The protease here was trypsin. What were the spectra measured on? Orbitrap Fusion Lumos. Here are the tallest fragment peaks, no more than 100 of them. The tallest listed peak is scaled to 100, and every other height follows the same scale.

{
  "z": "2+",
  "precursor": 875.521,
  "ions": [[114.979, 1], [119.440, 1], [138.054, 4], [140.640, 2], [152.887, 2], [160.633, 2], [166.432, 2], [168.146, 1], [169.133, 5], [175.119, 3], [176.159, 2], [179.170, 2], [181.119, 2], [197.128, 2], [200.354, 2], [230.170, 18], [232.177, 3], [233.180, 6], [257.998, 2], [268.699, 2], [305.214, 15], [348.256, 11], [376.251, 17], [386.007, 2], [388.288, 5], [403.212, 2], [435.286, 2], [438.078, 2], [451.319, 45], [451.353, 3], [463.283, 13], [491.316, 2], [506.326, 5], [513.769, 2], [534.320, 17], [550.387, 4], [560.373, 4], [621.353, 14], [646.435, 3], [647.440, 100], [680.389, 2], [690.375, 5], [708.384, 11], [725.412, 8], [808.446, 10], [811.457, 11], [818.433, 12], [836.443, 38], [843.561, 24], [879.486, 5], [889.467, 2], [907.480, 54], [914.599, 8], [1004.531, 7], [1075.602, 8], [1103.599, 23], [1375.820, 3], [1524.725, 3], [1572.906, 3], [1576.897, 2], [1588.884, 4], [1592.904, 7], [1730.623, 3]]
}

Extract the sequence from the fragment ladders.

Precursor neutral mass is 1749.027 Da (m/z 875.521, charge state 2+).

Series: y; read from: C-terminus; start: water plus a proton (19.018):
y1 451.319: +432.301 = K(+304.21)
y2 550.387: +99.068 = V
y3 647.440: +97.053 = P
y5 843.561: +196.121 = a gap that fits P + V (order open)
y6 914.599: +71.038 = A
Step from the final y ion to the whole peptide (MH+): 835.44 = an unresolved gap

b series from the N-terminal end, starting value H+ (1.007):
b1 376.251: +375.244 = A with the terminal +304.21
b2 463.283: +87.032 = S
b3 534.320: +71.037 = A
b4 621.353: +87.033 = S
b5 708.384: +87.031 = S
b6 836.443: +128.059 = Q
b7 907.480: +71.037 = A
b8 1004.531: +97.051 = P
b9 1103.599: +99.068 = V
Remainder from the last b ion to MH+ minus water: 628.43 = an unresolved gap

Assigned peptide [+304.2071]-ASASSQAPVPVK[+304.2071], theoretical mass 1749.028 Da.

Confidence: 0.99
Peak annotations: internal-PV-CO at 169.133; internal-PV at 197.128; whole tag at 305.214; a1 at 348.256; b1 at 376.251; a2 at 435.286; y1 at 451.319; b2 at 463.283; a3 at 506.326; b3 at 534.320; y2 at 550.387; b4 at 621.353; y3 at 647.440; a5 at 680.389; b5-H2O at 690.375; b5 at 708.384; a6 at 808.446; b6-H2O at 818.433; b6 at 836.443; y5 at 843.561; a7 at 879.486; b7-H2O at 889.467; b7 at 907.480; y6 at 914.599; b8 at 1004.531; a9 at 1075.602; b9 at 1103.599